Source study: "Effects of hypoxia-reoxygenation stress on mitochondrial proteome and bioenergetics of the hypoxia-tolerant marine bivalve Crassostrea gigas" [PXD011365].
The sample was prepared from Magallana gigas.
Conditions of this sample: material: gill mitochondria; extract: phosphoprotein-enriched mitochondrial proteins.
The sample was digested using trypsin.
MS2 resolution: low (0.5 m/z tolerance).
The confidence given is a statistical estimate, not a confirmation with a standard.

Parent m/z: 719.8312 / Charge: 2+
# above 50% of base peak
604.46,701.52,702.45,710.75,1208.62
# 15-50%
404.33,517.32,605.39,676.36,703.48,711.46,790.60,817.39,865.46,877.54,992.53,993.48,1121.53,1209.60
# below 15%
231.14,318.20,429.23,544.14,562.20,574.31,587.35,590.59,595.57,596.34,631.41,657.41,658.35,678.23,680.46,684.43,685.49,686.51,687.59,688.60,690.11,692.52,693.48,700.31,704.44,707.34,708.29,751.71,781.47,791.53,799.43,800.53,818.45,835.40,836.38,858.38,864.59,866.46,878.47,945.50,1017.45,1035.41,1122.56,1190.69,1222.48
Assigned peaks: y4 404.33, y5 +L 517.32, y6 +S 604.46, y7 +V 703.48, y8 +S 790.60, y9 +S 877.54, y10 +D 992.53, y11 +E 1121.53, y12 +S 1208.62, b2 +TE 231.14, b3 +S 318.20, b5 +ED 562.20, b8 +SSV 835.40, b10 +SL 1035.41, y6-NH3 587.35, y7-NH3 686.51, y12-H2O 1190.69, b4-H2O 429.23, b5-H2O 544.14, b6-H2O 631.41, b8-H2O 817.39, b10-H2O 1017.45, parent-H2O^2 710.75, y6 M+1 605.39, y7 M+1 704.44, y8 M+1 791.53, b8-H2O M+1 818.45, b8 M+1 836.38, y9 M+1 878.47, y10 M+1 993.48, y11 M+1 1122.56, y12 M+1 1209.60
Candidate sequences:
1. TESEDSSVSLGEAK 99%
PTMs: none | Calculated monoisotopic mass: 1437.6471 Da | Mass error: +0.5 ppm | Matched intensity: 61% | Bond coverage: 9 of 13 | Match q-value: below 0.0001 | Precursor neutral mass: 1437.648 Da